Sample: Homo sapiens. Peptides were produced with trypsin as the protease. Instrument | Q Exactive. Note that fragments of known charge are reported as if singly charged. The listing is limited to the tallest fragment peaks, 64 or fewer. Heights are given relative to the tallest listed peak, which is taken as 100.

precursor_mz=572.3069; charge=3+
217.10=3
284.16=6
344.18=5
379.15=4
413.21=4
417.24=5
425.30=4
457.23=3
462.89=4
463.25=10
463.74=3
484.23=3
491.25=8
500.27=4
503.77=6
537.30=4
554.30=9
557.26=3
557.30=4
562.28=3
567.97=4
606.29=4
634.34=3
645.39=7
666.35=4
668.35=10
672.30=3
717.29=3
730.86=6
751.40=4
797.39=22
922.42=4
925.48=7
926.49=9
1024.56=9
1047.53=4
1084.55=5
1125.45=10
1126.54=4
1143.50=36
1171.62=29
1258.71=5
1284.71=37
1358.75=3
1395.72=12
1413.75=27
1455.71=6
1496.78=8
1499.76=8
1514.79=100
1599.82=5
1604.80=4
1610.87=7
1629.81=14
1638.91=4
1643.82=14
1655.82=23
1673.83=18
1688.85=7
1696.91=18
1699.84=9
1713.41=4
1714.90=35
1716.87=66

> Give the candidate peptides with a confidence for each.
SLTELFVKENHELR, confident

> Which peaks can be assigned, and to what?
b3-18: 284.16
b4-18: 413.21
y3: 417.24
y7(2+): 463.25
int TELF: 491.25
y8-18(2+): 503.77
y4: 554.30
y10-17(2+): 634.34
y5: 668.35
y6: 797.39
y7: 925.48
y8: 1024.56
y9: 1171.62
y10: 1284.71
y11-18: 1395.72
y11: 1413.75
y12-18: 1496.78
y12: 1514.79
y13-17: 1610.87
p: 1714.90

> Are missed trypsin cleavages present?
n = 1; after K8.

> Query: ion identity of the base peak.
m/z 1514.79 is labelled y12, which refers to the last 12 residues (TELFVKENHELR), charge 1+.